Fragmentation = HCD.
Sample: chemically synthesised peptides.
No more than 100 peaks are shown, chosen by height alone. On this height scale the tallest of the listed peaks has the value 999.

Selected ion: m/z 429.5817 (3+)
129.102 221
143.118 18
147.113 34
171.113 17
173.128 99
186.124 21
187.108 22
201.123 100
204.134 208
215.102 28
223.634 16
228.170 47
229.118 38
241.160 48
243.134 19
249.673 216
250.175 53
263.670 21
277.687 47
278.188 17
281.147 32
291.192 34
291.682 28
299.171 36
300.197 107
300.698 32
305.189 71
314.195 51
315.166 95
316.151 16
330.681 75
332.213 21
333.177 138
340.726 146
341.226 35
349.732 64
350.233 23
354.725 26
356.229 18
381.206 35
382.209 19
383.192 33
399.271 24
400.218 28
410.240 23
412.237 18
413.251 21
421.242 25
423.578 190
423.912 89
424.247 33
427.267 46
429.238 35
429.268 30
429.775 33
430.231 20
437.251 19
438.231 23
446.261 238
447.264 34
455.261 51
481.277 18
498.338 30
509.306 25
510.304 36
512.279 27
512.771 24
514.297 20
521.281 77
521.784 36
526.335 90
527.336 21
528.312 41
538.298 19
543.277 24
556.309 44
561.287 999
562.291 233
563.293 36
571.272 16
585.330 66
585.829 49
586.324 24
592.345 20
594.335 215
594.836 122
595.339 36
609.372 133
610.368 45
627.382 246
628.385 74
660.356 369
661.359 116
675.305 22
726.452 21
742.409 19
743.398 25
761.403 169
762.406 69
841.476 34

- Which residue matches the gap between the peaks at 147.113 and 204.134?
  The spacing comes out at 57.021. That corresponds to glycine (G), residue mass 57.021.

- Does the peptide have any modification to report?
  None.

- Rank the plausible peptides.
  VKQGLTVDLEGK, almost certain

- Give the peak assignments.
  129.102 is y1-H2O, 143.118 is int GL-CO, 147.113 is y1, 171.113 is int GL, 173.128 is int TV-CO, 186.124 is y2-H2O, 187.108 is y2-NH3, 201.123 is int TV, 204.134 is y2, 215.102 is int VD, 223.634 is y4(2+), 228.170 is b2, 229.118 is int DL, 243.134 is int LE, 263.670 is b5(2+), 281.147 is y5(2+), 299.171 is int QGL, 305.189 is b6-H2O(2+), 314.195 is b6(2+), 315.166 is y3-H2O, 316.151 is y3-NH3, 330.681 is y6(2+), 333.177 is y3, 354.725 is b7-H2O(2+), 356.229 is b3, 381.206 is y7(2+), 400.218 is int QGLT, 412.237 is b8-H2O(2+), 413.251 is b4, 421.242 is b8(2+), 423.578 is prec-H2O(3+), 423.912 is prec-H2O(3+) M+1, 424.247 is prec-H2O(3+) M+2, 427.267 is int KQGL, 446.261 is y4, 447.264 is y4 M+1, 498.338 is a5, 509.306 is b5-NH3, 521.281 is y10-H2O(2+), 521.784 is y10-H2O(2+) M+1, 526.335 is b5, 527.336 is b5 M+1, 543.277 is y5-H2O, 561.287 is y5, 562.291 is y5 M+1, 563.293 is y5 M+2, 585.330 is y11-H2O(2+), 585.829 is y11-H2O(2+) M+1, 594.335 is y11(2+), 594.836 is y11(2+) M+1, 595.339 is y11(2+) M+2, 609.372 is b6-H2O, 627.382 is b6, 628.385 is b6 M+1, 660.356 is y6, 661.359 is y6 M+1, 726.452 is b7, 743.398 is y7-H2O, 761.403 is y7, 762.406 is y7 M+1, 841.476 is b8

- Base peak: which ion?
  That's y5 at m/z 561.287, in other words the last 5 residues (DLEGK), charge 1+.

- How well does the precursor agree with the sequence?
  The error is -0.7 ppm, given a calculated m/z of 429.5820.